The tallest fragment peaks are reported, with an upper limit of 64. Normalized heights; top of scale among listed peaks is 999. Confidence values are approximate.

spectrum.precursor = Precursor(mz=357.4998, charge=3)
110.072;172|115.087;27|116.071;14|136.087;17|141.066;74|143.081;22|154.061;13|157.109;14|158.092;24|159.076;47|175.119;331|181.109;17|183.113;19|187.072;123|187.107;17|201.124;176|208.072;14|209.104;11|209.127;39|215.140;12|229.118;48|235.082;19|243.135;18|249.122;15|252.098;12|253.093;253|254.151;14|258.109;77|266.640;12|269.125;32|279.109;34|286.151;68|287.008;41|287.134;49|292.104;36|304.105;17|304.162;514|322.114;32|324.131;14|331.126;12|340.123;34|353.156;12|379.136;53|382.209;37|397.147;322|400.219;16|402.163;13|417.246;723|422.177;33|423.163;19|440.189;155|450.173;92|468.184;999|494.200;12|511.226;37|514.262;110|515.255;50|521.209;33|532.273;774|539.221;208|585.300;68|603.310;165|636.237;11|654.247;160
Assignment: HDSGAADLER - confident
Modified residues: none
Molecular formula: C42H67N15O18
Theoretical neutral mass: 1069.4789 Da
Intensity explained: 91%
Protein match: Huntingtin-interacting protein K (HYPK, Q9NX55)
Residues: 28-37
Organism: Homo sapiens
Observed mass: 1069.478 Da
Labelled peaks: 110.072 Imm-H | 115.087 internal AA-CO | 143.081 internal AA | 157.109 y(1)-H2O | 158.092 y(1)-NH3 | 159.076 internal AD-CO | 175.119 y(1) | 187.072 internal AD | 201.124 internal DL-CO | 209.127 y(3)++ | 215.140 internal LE-CO | 229.118 internal DL | 235.082 b(2)-H2O | 243.135 internal LE | 253.093 b(2) | 258.109 internal AAD | 266.640 y(4)++ | 286.151 y(2)-H2O | 287.134 y(2)-NH3 | 304.162 y(2) | 322.114 b(3)-H2O | 331.126 internal DSGA | 340.123 b(3) | 379.136 b(4)-H2O | 397.147 b(4) | 400.219 y(3)-NH3 | 417.246 y(3) | 440.189 a(5) | 450.173 b(5)-H2O | 468.184 b(5) | 511.226 a(6) | 514.262 y(4)-H2O | 521.209 b(6)-H2O | 532.273 y(4) | 539.221 b(6) | 585.300 y(5)-H2O | 603.310 y(5) | 636.237 b(7)-H2O | 654.247 b(7)

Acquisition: Species sampled: Homo sapiens. Proteins were digested with trypsin. Fragmentation was carried out by HCD.